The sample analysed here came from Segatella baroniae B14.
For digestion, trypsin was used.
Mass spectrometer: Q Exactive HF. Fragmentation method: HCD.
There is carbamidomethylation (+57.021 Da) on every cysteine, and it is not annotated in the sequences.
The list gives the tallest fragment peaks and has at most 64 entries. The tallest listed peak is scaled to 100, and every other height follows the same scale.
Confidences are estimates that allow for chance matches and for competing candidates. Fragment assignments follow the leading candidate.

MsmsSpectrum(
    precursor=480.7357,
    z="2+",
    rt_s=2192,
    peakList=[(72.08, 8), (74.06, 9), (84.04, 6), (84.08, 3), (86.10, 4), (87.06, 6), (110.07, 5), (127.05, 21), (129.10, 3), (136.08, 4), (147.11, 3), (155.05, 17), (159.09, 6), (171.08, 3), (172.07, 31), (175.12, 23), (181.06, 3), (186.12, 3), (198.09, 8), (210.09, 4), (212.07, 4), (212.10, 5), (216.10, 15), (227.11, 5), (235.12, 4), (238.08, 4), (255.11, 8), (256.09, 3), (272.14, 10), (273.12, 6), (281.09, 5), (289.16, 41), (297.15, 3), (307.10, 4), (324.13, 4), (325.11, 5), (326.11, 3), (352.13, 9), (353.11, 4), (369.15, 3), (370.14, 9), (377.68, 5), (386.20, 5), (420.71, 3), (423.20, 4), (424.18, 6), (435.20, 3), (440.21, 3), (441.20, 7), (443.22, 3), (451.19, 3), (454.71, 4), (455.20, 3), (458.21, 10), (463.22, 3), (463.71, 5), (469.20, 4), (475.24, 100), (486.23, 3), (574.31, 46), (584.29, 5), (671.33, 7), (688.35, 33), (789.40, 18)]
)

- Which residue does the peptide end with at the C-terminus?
  Residue: arginine (R).

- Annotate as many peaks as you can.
  175.12,y(1) +R
289.16,y(2) +N
475.24,y(3) +W
574.31,y(4) +V
688.35,y(5) +N
789.40,y(6) +T
172.07,b(2) +GN
273.12,b(3) +T
486.23,b(5) +NV
272.14,y(2)-NH3
458.21,y(3)-NH3
671.33,y(5)-NH3
386.20,y(6)-H2O²⁺
443.22,y(7)-H2O²⁺
155.05,b(2)-NH3
255.11,b(3)-H2O
256.09,b(3)-NH3
369.15,b(4)-H2O
370.14,b(4)-NH3
469.20,b(5)-NH3
198.09,NT-H2O internal
216.10,NT internal
72.08,immonium V
74.06,immonium T
87.06,immonium N
159.09,immonium W

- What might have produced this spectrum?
  GNTNVWNR
Probability: 99%
Other possibilities: n/a

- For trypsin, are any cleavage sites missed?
  Missed cleavages: none.

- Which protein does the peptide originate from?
  Uncharacterized protein (PBR_1730, D8DW09), residues 185 to 192.

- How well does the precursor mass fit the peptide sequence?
  Referenced to the computed m/z of 480.7359, the error is -0.5 ppm.